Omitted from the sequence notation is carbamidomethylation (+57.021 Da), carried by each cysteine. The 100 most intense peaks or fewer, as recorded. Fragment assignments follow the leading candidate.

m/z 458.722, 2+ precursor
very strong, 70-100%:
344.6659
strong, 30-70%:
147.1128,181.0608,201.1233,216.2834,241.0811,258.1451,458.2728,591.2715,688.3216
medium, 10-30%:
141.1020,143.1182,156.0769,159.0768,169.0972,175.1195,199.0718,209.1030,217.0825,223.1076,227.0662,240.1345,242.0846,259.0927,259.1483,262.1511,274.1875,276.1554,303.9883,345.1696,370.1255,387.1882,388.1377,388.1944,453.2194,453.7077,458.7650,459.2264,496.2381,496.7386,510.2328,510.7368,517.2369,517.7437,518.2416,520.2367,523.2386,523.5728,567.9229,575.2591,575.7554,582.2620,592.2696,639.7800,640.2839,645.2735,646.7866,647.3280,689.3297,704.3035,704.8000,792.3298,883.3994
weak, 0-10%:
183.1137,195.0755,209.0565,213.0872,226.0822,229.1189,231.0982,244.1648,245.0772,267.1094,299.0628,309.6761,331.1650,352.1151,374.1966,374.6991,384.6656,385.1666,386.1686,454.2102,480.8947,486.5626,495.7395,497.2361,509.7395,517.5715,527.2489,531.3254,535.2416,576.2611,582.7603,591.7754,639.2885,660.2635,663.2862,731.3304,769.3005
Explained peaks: 175.1195 -> y1 +R, 262.1511 -> y2 +S, 520.2367 -> y4 +EE, 591.2715 -> y5 +A, 688.3216 -> y6 +P, 344.6659 -> y6++, 229.1189 -> b2 +DL, 201.1233 -> a2, 345.1696 -> y6++ iso1, 592.2696 -> y5 iso1, 689.3297 -> y6 iso1
Top candidate: DLPAEESR
Reliability: high, 98%
Alternative assignments: nothing close
PTMs: none
Elemental formula: C37H61N11O16
Monoisotopic mass: 915.4298 Da
Matched intensity: 22%
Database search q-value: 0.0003
Protein match: Dystonin (DST, A0AAA9SCC2)
Neutral mass: 915.429 Da

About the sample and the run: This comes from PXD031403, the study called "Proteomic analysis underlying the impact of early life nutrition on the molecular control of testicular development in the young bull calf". Organism(s): Bos taurus. Recorded for this sample: material: testes parenchyma. Protease for the digest: trypsin. These are HCD spectra acquired on Q Exactive.